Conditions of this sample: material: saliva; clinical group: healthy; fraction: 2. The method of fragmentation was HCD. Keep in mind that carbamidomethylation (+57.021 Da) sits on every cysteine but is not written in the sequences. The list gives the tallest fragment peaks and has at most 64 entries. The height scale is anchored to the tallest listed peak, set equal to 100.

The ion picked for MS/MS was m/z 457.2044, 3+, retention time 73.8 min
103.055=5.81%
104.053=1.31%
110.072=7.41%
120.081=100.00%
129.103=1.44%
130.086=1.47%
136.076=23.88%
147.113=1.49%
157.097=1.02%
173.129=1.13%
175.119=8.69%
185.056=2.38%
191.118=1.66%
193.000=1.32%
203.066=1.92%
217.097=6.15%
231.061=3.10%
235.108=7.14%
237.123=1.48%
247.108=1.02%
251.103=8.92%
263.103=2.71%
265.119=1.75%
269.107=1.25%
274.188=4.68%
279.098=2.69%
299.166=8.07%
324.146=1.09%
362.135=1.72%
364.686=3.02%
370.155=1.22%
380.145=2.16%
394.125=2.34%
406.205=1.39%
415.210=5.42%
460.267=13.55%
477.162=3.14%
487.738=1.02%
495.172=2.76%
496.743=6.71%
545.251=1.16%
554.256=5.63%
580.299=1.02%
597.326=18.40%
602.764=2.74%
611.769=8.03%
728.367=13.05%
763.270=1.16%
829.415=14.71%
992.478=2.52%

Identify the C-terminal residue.
Arginine, R.

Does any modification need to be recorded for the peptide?
No, none.

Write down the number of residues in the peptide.
The peptide has 10 residues.

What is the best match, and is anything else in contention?
FDDYTMHWVR (0.99)

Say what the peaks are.
104.053 Imm-M; 110.072 Imm-H; 120.081 Imm-F; 136.076 Imm-Y; 175.119 y1+; 203.066 int DD-CO; 231.061 int DD; 235.108 a2+; 237.123 int YT-CO; 247.108 int YT-H2O; 251.103 int DY-CO; 263.103 b2+; 265.119 int YT; 269.107 int MH; 274.188 y2+; 279.098 int DY; 299.166 y4++; 324.146 int HW; 362.135 int DYT-H2O; 364.686 y5++; 370.155 int TMH; 380.145 int DYT; 394.125 int DDY; 406.205 y6-H2O++; 415.210 y6++; 460.267 y3+; 487.738 y7-H2O++; 495.172 int DDYT; 496.743 y7++; 545.251 y8-H2O++; 554.256 y8++; 580.299 y4-NH3+; 597.326 y4+; 602.764 y9-H2O++; 611.769 y9++; 728.367 y5+; 829.415 y6+; 992.478 y7+